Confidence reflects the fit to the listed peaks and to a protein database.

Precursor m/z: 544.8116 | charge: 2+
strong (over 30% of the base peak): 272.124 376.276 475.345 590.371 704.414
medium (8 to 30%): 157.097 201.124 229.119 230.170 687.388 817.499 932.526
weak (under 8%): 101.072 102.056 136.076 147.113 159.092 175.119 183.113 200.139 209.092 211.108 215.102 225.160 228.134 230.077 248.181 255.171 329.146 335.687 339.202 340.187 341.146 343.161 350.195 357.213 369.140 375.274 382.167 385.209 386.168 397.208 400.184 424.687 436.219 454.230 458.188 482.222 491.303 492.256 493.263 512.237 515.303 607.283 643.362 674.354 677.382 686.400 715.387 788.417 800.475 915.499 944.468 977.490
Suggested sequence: GVDLNDVK(+229.16) - 99%
Mods: a TMT 6/10/11-plex tag on K8
Chemical formula: C44[13C]4H82N11[15N]O16
Calculated monoisotopic mass: 1087.6076 Da
Precursor error: +0.9 ppm
Intensity explained: 82%
Bond coverage: 6 of 7
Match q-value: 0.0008
Species: Mus musculus
Order not fixed by the main ion series: G1-V2
Ions assigned:
y1: 376.276
y2: 475.345
y3: 590.371
y4: 704.414
y5: 817.499
y6: 932.526
b2: 157.097
b3: 272.124
b4: 385.209
y4-H2O: 686.400
y4-NH3: 687.388
y5-NH3: 800.475
y6-NH3: 915.499
b5-NH3: 482.222
a4: 357.213
internal LN-CO: 200.139
internal DL-CO: 201.124
internal VD: 215.102
internal LN: 228.134
internal DL: 229.119
internal ND: 230.077
internal NDV: 329.146
internal DLN: 343.161
internal DLND: 458.188
whole tag: 230.170

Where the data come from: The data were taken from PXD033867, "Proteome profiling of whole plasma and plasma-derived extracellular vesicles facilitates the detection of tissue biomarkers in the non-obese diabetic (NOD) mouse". Species: Mus musculus. The sample: strain: NOD; fraction: HiRIEF fraction 01. The digestion used trypsin. Setup: Q Exactive HF, HCD.